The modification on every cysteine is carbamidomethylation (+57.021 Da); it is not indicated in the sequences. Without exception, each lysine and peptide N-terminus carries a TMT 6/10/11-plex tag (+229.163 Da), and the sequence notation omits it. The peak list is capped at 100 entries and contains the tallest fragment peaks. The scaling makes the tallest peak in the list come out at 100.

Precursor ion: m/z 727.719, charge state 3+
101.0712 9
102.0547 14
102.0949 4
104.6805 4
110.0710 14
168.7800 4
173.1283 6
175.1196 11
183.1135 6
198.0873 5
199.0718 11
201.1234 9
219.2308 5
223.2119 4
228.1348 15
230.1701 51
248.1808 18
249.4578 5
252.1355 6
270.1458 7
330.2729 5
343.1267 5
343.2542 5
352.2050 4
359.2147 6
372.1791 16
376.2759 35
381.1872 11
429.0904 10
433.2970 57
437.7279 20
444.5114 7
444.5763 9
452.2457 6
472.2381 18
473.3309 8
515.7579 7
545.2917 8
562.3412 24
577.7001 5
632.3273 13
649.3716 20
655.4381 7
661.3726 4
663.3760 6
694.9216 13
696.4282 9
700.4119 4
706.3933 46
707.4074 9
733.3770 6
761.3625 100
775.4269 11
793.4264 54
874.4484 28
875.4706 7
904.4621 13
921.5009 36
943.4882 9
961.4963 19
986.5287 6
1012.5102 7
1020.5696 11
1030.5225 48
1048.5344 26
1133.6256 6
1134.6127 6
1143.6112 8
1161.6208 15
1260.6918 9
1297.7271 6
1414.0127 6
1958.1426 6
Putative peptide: NSNSEISSIVQSGSEGK (0.99)
Mods: only the fixed ones | Chemical formula: C84[13C]8H155N23[15N]2O35 | Monoisotopic mass: 2180.1327 Da | Explained intensity: 52% | Protein match: E3 SUMO-protein ligase RanBP2 (Ranbp2, A0A8I5YC36) | Location: 2431-2447 | Organism: Rattus norvegicus | Precursor neutral mass: 2180.135 Da
Identified fragments: 101.0712 = Q immonium, 102.0547 = E immonium, 173.1283 = internal IS-CO, 183.1135 = internal IS-H2O, 201.1234 = internal IS, 228.1348 = internal VQ, 230.1701 = cleaved tag, 376.2759 = y1+, 433.2970 = y2+, 452.2457 = y7-H2O++, 545.2917 = b3+, 562.3412 = y3+, 632.3273 = b4+, 649.3716 = y4+, 706.3933 = y5+, 761.3625 = b5+, 775.4269 = y13++, 793.4264 = y6+, 874.4484 = b6+, 904.4621 = y7-NH3+, 1020.5696 = y8+, 1133.6256 = y9+

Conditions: Taxonomy: Rattus norvegicus. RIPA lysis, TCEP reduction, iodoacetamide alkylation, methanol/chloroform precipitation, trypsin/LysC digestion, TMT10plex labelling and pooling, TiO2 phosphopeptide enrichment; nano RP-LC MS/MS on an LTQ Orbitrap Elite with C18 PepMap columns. Sample conditions: strain: INS-1E; material: cell lysate; medium: Krebs-Ringer bicarbonate HEPES buffer; multiplexed conditions: high glucose 16.7 mM and low glucose 2.5 mM at 5, 30 and 60 min. Protease for the digest: trypsin. Measurements were performed with LTQ Orbitrap Elite as the instrument.